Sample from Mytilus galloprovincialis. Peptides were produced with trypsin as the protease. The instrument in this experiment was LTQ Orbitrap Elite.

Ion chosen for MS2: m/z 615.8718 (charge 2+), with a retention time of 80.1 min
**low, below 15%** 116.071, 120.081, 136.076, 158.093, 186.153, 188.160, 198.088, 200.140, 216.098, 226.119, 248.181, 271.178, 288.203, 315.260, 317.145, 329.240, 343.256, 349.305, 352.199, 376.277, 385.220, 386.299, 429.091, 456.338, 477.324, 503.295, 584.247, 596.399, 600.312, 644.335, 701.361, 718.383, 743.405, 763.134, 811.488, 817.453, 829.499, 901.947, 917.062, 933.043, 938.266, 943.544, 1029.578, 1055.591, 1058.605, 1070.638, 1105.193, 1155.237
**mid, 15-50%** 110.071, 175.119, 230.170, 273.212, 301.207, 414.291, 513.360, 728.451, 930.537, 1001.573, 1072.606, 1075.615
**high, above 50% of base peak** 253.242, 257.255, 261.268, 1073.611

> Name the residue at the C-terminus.
Arginine (R)

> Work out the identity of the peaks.
- y1, 175.119
- y2, 288.203
- y4, 503.295
- y6, 718.383
- y7, 817.453
- y8, 930.537
- b1, 301.207
- b2, 414.291
- b3, 513.360
- b5, 728.451
- b6, 829.499
- b7, 943.544
- y1-NH3, 158.093
- y2-NH3, 271.178
- y3-NH3, 385.220
- y5-NH3, 600.312
- y6-NH3, 701.361
- b4-H2O, 596.399
- b6-H2O, 811.488
- a1, 273.212
- a2, 386.299
- internal TNT, 317.145
- intact tag, 230.170

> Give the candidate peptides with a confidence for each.
(+229.16)-ALVTNTNLR
P(correct): 0.99